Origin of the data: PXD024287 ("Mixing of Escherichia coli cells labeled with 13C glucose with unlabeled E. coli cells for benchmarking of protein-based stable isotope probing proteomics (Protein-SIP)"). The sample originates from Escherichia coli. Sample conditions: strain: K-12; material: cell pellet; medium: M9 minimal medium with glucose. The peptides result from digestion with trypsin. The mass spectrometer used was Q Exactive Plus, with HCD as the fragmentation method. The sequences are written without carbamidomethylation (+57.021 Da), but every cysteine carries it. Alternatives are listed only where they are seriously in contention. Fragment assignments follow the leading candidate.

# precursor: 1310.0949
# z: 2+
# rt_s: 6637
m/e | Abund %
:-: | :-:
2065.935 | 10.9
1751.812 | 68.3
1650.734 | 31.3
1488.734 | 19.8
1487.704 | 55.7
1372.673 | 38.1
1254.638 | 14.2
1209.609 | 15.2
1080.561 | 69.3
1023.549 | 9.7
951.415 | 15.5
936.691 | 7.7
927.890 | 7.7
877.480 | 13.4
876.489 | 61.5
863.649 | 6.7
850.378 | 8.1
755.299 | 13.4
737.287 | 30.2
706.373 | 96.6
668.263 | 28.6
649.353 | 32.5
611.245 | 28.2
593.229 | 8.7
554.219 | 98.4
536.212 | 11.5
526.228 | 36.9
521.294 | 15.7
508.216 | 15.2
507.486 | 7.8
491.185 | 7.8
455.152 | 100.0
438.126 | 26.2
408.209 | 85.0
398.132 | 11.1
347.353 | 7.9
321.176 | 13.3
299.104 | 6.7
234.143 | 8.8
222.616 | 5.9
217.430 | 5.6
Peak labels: [(234.143, "y2"), (321.176, "y3"), (408.209, "y4"), (521.294, "y5"), (649.353, "y7"), (706.373, "y8"), (876.489, "y10"), (1023.549, "y11"), (1080.561, "y12"), (1209.609, "y13"), (1372.673, "y14"), (1487.704, "y15"), (1751.812, "y17"), (398.132, "b4"), (455.152, "b5"), (554.219, "b6"), (611.245, "b7"), (668.263, "b8"), (755.299, "b9"), (438.126, "b5-NH3"), (536.212, "b6-H2O"), (593.229, "b7-H2O"), (737.287, "b9-H2O"), (850.378, "b10-H2O"), (951.415, "b11-H2O"), (526.228, "a6")]
Candidates: {"(-17.03)-QNGDGVGGSITYDYEGFGIGGAISSSK": "secure"}
Formula: C113H167N29O43; Monoisotopic mass: 2618.1773 Da; Mass error: -0.8 ppm; Share of listed intensity explained: 85%; Source protein: Outer membrane porin C (ompC, P06996); Position in protein: 196-222; Protein's organism: Escherichia coli; Observed mass: 2618.175 Da